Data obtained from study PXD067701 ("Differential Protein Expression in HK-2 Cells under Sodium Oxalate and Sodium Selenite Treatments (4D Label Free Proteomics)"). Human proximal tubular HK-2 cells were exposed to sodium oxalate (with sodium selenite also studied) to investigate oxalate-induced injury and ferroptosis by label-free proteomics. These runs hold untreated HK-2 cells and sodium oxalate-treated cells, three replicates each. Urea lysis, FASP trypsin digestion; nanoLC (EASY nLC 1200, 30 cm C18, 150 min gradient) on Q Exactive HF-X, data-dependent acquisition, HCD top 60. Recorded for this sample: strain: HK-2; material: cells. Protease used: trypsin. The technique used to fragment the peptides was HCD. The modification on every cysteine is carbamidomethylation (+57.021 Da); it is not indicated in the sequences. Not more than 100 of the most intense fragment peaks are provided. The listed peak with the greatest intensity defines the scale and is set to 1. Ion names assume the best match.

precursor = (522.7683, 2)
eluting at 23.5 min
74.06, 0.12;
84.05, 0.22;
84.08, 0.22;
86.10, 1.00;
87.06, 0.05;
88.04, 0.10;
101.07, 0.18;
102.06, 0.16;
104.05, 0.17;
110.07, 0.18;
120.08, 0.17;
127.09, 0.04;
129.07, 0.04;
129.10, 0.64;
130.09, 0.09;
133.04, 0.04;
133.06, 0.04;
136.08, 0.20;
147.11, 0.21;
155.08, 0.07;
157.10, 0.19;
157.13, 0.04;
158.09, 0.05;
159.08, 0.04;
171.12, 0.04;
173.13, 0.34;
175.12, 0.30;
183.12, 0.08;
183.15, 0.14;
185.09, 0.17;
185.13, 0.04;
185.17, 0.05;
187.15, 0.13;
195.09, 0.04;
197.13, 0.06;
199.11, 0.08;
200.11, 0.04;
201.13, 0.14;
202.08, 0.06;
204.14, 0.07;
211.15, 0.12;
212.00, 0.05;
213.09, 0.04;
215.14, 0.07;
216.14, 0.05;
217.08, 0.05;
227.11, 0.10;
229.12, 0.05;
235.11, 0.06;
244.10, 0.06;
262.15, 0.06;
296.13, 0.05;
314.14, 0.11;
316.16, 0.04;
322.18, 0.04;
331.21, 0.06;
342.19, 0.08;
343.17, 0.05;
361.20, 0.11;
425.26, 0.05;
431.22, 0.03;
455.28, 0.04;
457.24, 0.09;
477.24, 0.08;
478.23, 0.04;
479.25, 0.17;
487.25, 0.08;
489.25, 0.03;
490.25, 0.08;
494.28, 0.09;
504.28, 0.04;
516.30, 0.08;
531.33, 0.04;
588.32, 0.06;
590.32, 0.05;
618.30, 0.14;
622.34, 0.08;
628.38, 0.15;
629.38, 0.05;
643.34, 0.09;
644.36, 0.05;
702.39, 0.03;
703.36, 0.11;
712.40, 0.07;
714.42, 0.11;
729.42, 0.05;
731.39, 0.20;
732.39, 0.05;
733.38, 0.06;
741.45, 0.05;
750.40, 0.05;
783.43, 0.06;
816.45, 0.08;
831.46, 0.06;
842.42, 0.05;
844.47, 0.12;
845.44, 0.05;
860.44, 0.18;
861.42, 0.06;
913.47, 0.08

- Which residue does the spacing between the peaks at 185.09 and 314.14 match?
  Gap 129.05: glutamate (E), residue mass 129.04.

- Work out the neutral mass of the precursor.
  1043.522 Da, i.e. (m/z − 1.00728) × 2.

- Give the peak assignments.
  y1 +R (175.12) | y2 +W (361.20) | y3 +E (490.25) | y4 +Q (618.30) | y5 +L (731.39) | y6 +E (860.44) | y7 2+ +P (479.25) | b2 +SP (185.09) | b3 +E (314.14) | y1-NH3 (158.09) | y6-H2O (842.42) | b3-H2O (296.13) | a2 (157.10) | imm E-H2O (84.05) | imm L/I (86.10) | imm Q (101.07) | imm E (102.06)

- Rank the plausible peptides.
  SPELQEWR
Certainty: 99%